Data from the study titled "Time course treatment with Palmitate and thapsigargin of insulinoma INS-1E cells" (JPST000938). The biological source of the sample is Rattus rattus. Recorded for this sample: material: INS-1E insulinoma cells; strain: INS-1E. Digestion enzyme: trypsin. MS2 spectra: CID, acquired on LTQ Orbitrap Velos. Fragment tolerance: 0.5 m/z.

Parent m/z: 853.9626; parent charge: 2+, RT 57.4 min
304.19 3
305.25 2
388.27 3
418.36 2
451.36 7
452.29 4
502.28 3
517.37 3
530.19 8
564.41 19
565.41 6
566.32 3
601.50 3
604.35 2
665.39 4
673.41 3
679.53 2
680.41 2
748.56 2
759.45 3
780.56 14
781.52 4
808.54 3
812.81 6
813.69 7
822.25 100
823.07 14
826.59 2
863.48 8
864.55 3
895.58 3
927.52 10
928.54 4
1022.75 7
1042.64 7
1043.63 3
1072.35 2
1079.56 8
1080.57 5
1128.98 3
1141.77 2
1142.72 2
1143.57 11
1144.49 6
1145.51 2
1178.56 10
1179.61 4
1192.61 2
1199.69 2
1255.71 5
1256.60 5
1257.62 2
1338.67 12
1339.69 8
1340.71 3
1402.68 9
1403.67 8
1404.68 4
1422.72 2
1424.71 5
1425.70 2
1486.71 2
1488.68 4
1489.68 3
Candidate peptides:
#1 [+304.2054]-M[+15.9949]NVFDTDLK[+304.2054]: high
PTMs: an iTRAQ 8-plex tag on the N-terminus, oxidation on M1 and an iTRAQ 8-plex tag on K9; Chemical formula: C61[13C]14H123N17[15N]2O23S; Precursor mass error: -3.7 ppm; Backbone bonds with an ion: 8 of 8; Source protein: Sarcoplasmic/endoplasmic reticulum calcium ATPase 3 (Atp2a3, P18596); Protein positions: 452-460; Observed mass: 1705.911 Da
Ion assignments:
451.36,y1 +K[+304.2054]
564.41,y2 +L
679.53,y3 +D
780.56,y4 +T
895.58,y5 +D
1042.64,y6 +F
1141.77,y7 +V
1255.71,y8 +N
452.29,b1 +[+304.2054]-M[+15.9949]
566.32,b2 +N
665.39,b3 +V
927.52,b5 +FD
1143.57,b7 +TD
1256.60,b8 +L
565.41,y2 M+1
781.52,y4 M+1
928.54,b5 M+1
1043.63,y6 M+1
1142.72,y7 M+1
1144.49,b7 M+1
1257.62,b8 M+1